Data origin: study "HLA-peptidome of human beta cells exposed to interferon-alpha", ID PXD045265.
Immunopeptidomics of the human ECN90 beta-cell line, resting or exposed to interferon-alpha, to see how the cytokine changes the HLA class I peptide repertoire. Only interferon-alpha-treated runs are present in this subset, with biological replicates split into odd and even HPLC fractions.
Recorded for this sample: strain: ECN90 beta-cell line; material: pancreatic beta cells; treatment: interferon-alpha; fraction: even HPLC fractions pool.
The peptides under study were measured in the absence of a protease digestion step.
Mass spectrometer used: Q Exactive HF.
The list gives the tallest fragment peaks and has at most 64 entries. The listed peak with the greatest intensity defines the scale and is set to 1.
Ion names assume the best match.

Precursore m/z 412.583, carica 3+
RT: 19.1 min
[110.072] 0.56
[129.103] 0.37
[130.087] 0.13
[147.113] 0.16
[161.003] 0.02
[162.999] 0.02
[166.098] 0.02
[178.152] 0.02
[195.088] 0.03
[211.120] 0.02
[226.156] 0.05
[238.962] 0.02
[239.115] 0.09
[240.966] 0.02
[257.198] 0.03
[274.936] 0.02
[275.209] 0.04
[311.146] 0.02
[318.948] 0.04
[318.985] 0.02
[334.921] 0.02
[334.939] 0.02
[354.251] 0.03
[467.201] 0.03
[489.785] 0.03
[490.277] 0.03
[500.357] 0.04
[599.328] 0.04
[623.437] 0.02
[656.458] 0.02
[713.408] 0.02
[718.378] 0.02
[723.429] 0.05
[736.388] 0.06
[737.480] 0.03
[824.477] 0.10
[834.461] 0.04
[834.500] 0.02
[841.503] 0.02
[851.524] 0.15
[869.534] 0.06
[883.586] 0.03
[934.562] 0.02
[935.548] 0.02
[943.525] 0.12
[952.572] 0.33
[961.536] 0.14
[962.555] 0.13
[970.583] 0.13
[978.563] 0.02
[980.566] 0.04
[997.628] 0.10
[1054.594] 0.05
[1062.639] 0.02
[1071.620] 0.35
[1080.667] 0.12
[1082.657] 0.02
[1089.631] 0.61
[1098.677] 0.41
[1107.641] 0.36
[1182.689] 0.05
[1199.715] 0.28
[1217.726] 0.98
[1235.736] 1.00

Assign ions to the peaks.
110.072 → imm(H)
129.103 → y1-H2O
130.087 → y1-NH3
147.113 → y1
211.120 → a2
239.115 → b2
257.198 → y2-H2O
275.209 → y2
354.251 → internal-PKK
467.201 → b4
500.357 → y4
656.458 → y5
718.378 → b6-H2O
736.388 → b6
883.586 → y7
943.525 → b8-H2O
961.536 → b8
997.628 → y8
1071.620 → b9-H2O
1080.667 → y9-H2O
1089.631 → b9
1098.677 → y9
1235.736 → precursor

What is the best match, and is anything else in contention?
  HTNNLRPKKK: near certain, 99%